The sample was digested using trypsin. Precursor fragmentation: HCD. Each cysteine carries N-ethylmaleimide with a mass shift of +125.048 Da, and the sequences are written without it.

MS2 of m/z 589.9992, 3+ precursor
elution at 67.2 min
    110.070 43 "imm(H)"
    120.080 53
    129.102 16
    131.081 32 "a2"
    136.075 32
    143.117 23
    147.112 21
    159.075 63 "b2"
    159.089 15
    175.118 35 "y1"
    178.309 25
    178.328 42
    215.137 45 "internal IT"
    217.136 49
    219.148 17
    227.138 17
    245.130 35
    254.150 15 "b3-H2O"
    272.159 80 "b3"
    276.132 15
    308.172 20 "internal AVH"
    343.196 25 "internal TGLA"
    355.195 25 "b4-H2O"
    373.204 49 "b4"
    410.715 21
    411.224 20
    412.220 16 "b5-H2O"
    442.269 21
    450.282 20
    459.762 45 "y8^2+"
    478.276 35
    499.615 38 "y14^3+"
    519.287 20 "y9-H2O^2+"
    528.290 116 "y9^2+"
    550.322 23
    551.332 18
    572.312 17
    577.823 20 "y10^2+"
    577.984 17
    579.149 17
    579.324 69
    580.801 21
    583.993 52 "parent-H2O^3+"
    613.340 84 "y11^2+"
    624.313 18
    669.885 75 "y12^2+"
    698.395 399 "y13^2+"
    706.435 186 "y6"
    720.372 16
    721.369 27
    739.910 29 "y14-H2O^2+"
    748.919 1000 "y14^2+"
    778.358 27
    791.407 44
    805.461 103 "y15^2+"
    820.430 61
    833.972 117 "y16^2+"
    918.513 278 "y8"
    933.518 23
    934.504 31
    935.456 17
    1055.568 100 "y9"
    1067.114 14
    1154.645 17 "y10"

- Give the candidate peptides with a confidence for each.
  TGITGLAVHPDPLHALR (99%)